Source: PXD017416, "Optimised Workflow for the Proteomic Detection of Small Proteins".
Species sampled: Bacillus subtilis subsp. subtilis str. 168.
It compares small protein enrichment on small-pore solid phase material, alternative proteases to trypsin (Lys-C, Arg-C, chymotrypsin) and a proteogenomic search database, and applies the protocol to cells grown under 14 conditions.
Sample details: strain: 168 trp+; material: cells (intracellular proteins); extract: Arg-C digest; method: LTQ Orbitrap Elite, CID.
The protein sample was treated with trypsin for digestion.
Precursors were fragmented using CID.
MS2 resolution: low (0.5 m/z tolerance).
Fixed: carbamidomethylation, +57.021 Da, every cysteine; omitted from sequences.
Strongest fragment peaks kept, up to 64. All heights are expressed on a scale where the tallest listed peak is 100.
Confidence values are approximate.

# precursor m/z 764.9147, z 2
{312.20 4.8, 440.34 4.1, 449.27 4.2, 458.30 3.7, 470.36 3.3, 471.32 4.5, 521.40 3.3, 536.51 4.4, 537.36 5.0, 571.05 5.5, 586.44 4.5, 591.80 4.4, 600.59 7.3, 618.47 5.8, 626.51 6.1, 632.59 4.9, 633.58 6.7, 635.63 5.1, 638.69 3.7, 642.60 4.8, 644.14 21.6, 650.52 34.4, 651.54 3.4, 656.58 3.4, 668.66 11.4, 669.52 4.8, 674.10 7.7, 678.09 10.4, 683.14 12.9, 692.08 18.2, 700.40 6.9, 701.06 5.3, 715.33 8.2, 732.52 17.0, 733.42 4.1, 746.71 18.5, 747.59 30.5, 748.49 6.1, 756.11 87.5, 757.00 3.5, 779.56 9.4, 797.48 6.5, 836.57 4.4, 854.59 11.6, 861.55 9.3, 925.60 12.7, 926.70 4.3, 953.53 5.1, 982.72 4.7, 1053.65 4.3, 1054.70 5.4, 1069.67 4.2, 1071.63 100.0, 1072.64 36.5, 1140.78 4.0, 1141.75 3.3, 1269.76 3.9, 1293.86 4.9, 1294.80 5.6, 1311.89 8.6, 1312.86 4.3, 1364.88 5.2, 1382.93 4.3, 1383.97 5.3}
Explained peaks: {"732.52": "y7", "861.55": "y8", "1071.63": "y10", "536.51": "y10(2+)", "644.14": "y12(2+)", "458.30": "b4", "668.66": "b6", "797.48": "b7", "854.59": "b8", "982.72": "b9", "1311.89": "b12", "1053.65": "y10-H2O", "1054.70": "y10-NH3", "1269.76": "y12-NH3", "312.20": "b3-H2O", "440.34": "b4-H2O", "537.36": "b5-H2O", "650.52": "b6-H2O", "779.56": "b7-H2O", "836.57": "b8-H2O", "1293.86": "b12-H2O", "1294.80": "b12-NH3", "1364.88": "b13-H2O", "683.14": "b13-H2O(2+)", "756.11": "p-H2O(2+)", "669.52": "b6+i", "733.42": "y7+i", "1072.64": "y10+i", "1312.86": "b12+i"}
Candidates:
  EISKPIEGKESIAQ (confidence 0.99)
Modified residues: none; Molecular formula: C66H113N17O24; Monoisotopic mass: 1527.8144 Da; Precursor mass error: +0.3 ppm; Explained intensity: 65%; Cleavages seen: 7 of 13; Observed mass: 1527.815 Da; Residues whose order the peaks leave open: E1-I2, S3-K4, P5-I6, E10-I12, A13-Q14